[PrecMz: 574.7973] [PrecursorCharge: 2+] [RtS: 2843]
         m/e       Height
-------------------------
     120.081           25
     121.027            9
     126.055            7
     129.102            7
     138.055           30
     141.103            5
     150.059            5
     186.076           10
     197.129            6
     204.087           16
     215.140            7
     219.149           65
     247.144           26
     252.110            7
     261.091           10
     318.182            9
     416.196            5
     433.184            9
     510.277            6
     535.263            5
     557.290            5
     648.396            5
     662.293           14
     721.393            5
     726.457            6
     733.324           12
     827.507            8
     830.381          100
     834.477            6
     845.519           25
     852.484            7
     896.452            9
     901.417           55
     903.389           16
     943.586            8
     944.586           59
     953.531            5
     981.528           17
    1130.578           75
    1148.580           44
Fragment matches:
- parent, 1148.580
- b8-H2O, 981.528
- y2-H2O, 261.091
- a2, 215.140
- b7-H2O, 852.484
- y8++, 510.277
- y1, 150.059
ID: ELKKEIEEM
Confidence: probable
Formula: C49H85N11O18S
Monoisotopic mass: 1147.5795 Da
Backbone bonds with an ion: 2 of 8
Protein match: Probable ATP-dependent RNA helicase DDX46 (DDX46, Q7L014)
Taxon: Homo sapiens
Order not shown by the fragments: L2-E8
Likely co-fragmented peptide: FVAPATGAHNY, 2+, precursor 574.28. Ions: b2 247.144, b3 318.182, y3 433.184, y6 662.293, y7 733.324, y8 830.381, y9 901.417

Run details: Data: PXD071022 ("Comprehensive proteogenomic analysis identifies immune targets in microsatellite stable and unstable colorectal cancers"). The sample under study is from Homo sapiens. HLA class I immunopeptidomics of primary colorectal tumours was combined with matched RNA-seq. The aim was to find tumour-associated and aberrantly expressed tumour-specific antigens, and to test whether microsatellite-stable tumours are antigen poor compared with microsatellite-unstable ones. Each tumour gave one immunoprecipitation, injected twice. Undigested sample; no protease applied. The instrument was Orbitrap Ascend.